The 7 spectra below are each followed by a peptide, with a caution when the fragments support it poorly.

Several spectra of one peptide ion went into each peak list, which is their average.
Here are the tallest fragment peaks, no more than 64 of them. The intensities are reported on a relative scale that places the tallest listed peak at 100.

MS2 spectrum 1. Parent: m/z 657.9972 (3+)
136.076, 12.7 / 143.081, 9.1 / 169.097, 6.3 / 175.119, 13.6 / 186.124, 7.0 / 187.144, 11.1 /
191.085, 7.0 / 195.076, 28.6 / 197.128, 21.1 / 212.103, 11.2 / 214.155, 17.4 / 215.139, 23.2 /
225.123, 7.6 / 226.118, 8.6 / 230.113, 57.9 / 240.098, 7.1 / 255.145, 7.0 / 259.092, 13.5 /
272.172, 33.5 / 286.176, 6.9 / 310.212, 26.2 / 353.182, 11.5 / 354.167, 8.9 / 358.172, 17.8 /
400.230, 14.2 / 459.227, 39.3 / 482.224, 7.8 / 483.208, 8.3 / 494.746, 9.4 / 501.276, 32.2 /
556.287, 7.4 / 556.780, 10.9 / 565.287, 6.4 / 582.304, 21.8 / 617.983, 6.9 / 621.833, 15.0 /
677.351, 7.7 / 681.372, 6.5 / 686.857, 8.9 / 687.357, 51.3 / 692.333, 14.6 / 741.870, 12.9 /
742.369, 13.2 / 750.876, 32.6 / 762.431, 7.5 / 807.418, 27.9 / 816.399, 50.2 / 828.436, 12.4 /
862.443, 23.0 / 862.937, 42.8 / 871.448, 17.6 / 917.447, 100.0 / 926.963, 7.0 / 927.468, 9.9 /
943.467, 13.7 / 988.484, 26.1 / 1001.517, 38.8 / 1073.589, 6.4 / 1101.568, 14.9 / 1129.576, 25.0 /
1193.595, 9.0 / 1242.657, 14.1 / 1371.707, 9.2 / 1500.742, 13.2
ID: TQQIEELQK[Carboxymethyl]EWTQPR
Certainty: firm
Calculated mass: 1970.9698 Da; Intensity explained: 32%
What each peak is: 175.119 (y1+); 212.103 (b2-H2O+); 230.113 (b2+); 255.145 (y2-NH3+); 272.172 (y2+); 358.172 (b3+); 400.230 (y3+); 501.276 (y4+); 556.780 (y8-H2O++); 687.357 (y5+); 742.369 (y11-H2O++); 816.399 (y6+); 862.937 (y13-H2O++); 926.963 (y14-H2O++); 927.468 (y14-H2O++ isotope)

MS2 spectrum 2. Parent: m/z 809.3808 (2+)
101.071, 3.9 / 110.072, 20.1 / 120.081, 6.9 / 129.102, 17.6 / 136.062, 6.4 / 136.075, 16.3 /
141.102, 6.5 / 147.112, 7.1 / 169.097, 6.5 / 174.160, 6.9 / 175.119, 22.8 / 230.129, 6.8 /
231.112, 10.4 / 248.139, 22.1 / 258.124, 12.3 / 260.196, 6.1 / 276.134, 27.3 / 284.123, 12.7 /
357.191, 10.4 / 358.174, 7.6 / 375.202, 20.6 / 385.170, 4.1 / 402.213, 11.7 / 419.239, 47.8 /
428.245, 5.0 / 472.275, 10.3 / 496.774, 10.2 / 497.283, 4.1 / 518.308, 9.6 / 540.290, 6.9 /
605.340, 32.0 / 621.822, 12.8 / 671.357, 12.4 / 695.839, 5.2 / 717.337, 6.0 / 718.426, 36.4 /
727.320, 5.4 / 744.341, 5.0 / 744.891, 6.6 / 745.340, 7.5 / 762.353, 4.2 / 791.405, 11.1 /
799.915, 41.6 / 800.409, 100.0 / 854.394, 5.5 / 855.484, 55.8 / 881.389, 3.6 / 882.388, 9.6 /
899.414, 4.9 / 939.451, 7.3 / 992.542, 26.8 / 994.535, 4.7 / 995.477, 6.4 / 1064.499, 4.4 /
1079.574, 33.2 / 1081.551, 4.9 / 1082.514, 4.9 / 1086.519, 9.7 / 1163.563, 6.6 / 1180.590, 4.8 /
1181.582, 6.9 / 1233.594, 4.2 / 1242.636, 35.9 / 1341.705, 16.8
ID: PADTFFSDQHPDLK
Certainty: good
Calculated mass: 1616.7471 Da; Intensity explained: 14%
What each peak is: 101.071 (imm(Q)); 110.072 (imm(H)); 120.081 (imm(F)); 129.102 (y1-H2O+); 141.102 (a2+); 147.112 (y1+); 169.097 (b2+); 260.196 (y2+); 284.123 (b3+); 385.170 (b4+); 472.275 (y4+); 727.320 (b13-H2O++); 939.451 (y8+); 1086.519 (y9+); 1233.594 (y10+)

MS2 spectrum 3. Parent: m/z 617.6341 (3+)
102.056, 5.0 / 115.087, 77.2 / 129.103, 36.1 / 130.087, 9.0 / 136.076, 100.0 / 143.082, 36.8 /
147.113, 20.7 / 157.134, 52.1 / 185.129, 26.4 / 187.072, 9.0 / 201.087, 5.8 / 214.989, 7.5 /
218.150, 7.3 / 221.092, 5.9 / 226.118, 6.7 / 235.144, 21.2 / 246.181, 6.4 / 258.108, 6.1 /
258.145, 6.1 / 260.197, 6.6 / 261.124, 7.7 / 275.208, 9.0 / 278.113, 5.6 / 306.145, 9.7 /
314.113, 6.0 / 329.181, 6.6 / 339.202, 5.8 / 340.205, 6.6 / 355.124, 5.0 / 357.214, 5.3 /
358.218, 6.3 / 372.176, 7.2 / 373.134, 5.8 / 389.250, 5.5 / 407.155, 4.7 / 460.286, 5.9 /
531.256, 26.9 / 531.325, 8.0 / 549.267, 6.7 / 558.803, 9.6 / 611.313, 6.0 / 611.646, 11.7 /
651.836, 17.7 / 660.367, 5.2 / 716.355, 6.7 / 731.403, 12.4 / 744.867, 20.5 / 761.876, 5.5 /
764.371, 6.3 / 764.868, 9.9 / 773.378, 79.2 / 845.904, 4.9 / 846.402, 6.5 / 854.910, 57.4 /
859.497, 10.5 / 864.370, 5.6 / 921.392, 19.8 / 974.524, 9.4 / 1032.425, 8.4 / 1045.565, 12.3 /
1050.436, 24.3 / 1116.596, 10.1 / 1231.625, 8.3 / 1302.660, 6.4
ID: [Carbamyl]-VYGGEADAADKAEAANKK
Certainty: firm
Calculated mass: 1849.8806 Da; Intensity explained: 69%
What each peak is: 102.056 (imm(E)); 115.087 (a1+); 129.103 (y1-H2O+); 130.087 (y1-NH3+); 136.076 (imm(Y)); 143.082 (b1+); 147.113 (y1+); 187.072 (internal GE); 201.087 (internal EA); 221.092 (internal YG); 258.108 (internal GEA); 275.208 (y2+); 278.113 (internal YGG); 306.145 (b2+); 329.181 (internal KAE); 373.134 (internal GEAD); 389.250 (y3+); 407.155 (internal YGGE); 460.286 (y4+); 531.325 (y5+); 558.803 (y11++); 651.836 (y13++); 660.367 (y6+); 716.355 (y14++); 731.403 (y7+); 744.867 (y15++); 764.371 (y16-H2O++); 764.868 (y16-NH3++); 773.378 (y16++); 845.904 (y17-H2O++); 846.402 (y17-NH3++); 854.910 (y17++); 859.497 (y8+); 974.524 (y9+); 1045.565 (y10+); 1116.596 (y11+); 1231.625 (y12+); 1302.660 (y13+)

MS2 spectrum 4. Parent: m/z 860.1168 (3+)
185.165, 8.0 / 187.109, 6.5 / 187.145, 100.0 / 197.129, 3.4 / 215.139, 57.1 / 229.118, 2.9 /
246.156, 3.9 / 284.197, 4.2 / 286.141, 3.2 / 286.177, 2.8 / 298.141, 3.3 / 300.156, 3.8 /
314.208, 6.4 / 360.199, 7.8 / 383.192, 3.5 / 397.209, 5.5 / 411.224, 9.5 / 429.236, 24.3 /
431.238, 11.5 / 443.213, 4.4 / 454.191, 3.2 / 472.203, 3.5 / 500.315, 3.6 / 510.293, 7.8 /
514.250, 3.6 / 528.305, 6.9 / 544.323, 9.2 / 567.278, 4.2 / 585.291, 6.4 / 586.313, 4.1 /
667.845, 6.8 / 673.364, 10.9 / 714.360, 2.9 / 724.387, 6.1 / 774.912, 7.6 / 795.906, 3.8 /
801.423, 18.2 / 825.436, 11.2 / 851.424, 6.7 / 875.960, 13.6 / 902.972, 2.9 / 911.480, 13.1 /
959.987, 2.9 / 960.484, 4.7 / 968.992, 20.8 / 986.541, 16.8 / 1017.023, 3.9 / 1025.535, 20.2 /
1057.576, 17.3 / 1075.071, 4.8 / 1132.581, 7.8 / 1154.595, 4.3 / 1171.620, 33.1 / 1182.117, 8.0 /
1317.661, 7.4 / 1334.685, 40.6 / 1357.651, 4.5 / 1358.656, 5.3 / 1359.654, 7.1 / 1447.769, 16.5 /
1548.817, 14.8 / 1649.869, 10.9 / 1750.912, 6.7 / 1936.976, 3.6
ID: TIVDVLDATTTLYNAK[Carboxymethyl]QELANAR
Certainty: good
Calculated mass: 2577.3286 Da; Intensity explained: 46%
What each peak is: 187.145 (a2+); 197.129 (b2-H2O+); 215.139 (b2+); 229.118 (internal LD); 246.156 (y2+); 300.156 (internal LDA); 314.208 (b3+); 360.199 (y3+); 411.224 (b4-H2O+); 429.236 (b4+); 431.238 (y4+); 443.213 (internal DVLD); 500.315 (a5+); 510.293 (b5-H2O+); 528.305 (b5+); 544.323 (y5+); 673.364 (y6+); 801.423 (y7+); 902.972 (y16-H2O++); 960.484 (y17-H2O++); 1017.023 (y18-H2O++); 1154.595 (y10-H2O+); 1317.661 (y11-H2O+)

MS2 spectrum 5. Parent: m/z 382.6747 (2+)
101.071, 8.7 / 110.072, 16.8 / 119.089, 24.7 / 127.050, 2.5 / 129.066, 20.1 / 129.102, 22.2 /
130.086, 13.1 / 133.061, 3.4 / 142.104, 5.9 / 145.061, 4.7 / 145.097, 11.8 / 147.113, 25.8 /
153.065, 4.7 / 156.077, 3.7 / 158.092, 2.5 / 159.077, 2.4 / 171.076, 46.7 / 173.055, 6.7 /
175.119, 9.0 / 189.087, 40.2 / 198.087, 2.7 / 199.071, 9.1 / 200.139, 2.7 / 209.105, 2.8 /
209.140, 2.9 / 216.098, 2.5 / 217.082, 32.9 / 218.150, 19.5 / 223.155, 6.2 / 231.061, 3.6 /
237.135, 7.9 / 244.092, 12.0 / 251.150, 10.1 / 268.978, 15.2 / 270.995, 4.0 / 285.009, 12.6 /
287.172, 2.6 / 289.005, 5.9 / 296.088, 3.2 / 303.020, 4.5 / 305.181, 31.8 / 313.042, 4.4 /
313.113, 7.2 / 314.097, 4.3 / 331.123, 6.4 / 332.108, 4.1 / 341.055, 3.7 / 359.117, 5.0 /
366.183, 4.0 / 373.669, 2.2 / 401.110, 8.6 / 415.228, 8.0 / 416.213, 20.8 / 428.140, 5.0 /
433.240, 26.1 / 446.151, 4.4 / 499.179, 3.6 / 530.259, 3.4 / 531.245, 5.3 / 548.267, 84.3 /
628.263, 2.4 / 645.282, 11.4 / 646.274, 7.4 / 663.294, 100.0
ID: TDDQSAK
Certainty: firm
Calculated mass: 763.3348 Da; Intensity explained: 66%
What each peak is: 101.071 (imm(Q)); 129.102 (y1-H2O+); 130.086 (y1-NH3+); 147.113 (y1+); 159.077 (internal SA); 189.087 (a2+); 198.087 (internal QS-H2O); 199.071 (b2-H2O+); 200.139 (y2-H2O+); 216.098 (internal QS); 217.082 (b2+); 218.150 (y2+); 231.061 (internal DD); 244.092 (internal DQ); 287.172 (y3-H2O+); 305.181 (y3+); 313.113 (internal DQS-H2O); 314.097 (b3-H2O+); 331.123 (internal DQS); 332.108 (b3+); 359.117 (internal DDQ); 373.669 (precursor-H2O++); 415.228 (y4-H2O+); 416.213 (y4-NH3+); 433.240 (y4+); 446.151 (internal DDQS); 530.259 (y5-H2O+); 531.245 (y5-NH3+); 548.267 (y5+); 645.282 (y6-H2O+); 646.274 (y6-H2O+ isotope); 663.294 (y6+)

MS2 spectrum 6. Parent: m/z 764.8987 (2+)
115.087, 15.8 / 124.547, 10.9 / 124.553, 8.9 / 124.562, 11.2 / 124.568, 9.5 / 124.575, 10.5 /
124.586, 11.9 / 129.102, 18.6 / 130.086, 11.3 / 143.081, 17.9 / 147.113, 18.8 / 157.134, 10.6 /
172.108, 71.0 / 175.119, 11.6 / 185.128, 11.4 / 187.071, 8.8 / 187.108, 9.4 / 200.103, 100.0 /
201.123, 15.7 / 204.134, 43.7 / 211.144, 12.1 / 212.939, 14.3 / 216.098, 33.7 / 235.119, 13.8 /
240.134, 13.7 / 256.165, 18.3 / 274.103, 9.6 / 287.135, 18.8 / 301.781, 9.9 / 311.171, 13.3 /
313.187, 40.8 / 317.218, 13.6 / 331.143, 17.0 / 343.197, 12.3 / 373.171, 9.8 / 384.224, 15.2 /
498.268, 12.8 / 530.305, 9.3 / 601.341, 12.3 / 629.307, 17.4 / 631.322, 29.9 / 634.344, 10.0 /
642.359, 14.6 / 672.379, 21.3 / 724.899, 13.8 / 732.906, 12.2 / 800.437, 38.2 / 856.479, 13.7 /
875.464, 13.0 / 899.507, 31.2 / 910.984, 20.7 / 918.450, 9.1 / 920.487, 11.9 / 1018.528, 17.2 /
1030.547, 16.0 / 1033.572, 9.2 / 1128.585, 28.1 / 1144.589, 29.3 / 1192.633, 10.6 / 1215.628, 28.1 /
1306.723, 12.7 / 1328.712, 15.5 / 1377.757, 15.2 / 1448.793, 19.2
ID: [Carboxymethyl]-AALANMVQAAQNLR
Certainty: firm
Calculated mass: 1527.7828 Da; Intensity explained: 18%
What each peak is: 175.119 (y1+); 530.305 (y4+); 601.341 (y5+); 672.379 (y6+); 800.437 (y7+); 899.507 (y8+); 1030.547 (y9+); 1144.589 (y10+); 1215.628 (y11+); 1328.712 (y12+)

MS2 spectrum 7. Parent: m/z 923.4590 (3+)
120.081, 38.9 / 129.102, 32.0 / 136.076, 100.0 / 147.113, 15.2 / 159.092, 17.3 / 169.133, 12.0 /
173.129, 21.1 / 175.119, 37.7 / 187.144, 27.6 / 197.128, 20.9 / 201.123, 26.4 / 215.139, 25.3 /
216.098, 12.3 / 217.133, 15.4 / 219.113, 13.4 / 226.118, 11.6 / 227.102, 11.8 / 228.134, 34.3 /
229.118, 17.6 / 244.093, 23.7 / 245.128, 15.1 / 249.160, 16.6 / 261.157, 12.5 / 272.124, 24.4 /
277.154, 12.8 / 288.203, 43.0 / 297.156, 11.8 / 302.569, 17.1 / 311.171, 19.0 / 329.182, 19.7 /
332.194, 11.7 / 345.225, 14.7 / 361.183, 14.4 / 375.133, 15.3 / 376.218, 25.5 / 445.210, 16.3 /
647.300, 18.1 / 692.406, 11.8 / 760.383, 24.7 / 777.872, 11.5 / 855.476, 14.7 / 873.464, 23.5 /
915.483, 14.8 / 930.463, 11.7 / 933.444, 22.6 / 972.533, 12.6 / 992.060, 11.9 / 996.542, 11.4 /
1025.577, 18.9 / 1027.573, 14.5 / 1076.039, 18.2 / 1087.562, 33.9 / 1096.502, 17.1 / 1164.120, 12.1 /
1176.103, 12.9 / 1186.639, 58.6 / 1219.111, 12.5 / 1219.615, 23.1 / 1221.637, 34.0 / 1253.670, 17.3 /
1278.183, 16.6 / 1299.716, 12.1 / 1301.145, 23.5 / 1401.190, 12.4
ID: DIFTKK[Carbamyl]DEDGNYLVDVILDEAANK
Certainty: speculative
Could also be: DIFTK[Carbamyl]KDEDGNYLVDVILDEAANK, speculative; [Carbamyl]-DIFTKKDEDGNYLVDVILDEAANK, speculative
The fragments leave the site open.
What each peak is, taking the likeliest candidate: 120.081 (imm(F)); 129.102 (y1-H2O+); 136.076 (imm(Y)); 147.113 (y1+); 201.123 (a2+); 229.118 (b2+); 261.157 (y2+); 272.124 (internal EAA); 332.194 (y3+); 376.218 (internal YLV); 647.300 (y6+); 760.383 (y7+); 873.464 (y8+); 930.463 (y17-H2O++); 972.533 (y9+); 1087.562 (y10+); 1186.639 (y11+); 1299.716 (y12+)

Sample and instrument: The origin of the sample is Escherichia coli. The technique used to fragment the peptides was HCD.